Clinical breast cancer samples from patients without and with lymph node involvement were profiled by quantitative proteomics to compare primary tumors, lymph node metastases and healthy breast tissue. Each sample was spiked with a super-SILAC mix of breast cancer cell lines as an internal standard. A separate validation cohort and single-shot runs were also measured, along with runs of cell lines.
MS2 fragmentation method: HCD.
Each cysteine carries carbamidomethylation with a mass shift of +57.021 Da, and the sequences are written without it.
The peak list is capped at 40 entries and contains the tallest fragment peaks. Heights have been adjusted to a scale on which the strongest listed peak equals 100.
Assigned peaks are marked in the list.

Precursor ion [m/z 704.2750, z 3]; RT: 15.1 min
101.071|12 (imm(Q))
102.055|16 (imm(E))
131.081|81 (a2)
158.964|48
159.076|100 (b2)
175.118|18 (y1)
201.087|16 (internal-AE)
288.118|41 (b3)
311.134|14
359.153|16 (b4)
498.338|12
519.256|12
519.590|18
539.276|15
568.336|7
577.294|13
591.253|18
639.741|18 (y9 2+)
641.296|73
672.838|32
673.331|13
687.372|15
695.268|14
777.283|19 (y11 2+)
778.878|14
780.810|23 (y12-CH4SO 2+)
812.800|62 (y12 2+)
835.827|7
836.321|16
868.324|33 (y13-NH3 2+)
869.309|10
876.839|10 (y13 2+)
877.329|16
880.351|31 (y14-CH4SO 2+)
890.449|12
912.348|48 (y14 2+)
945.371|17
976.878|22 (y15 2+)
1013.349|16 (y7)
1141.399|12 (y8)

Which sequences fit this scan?
SAEAQAM[+15.9949]QHQCTCCQER, confident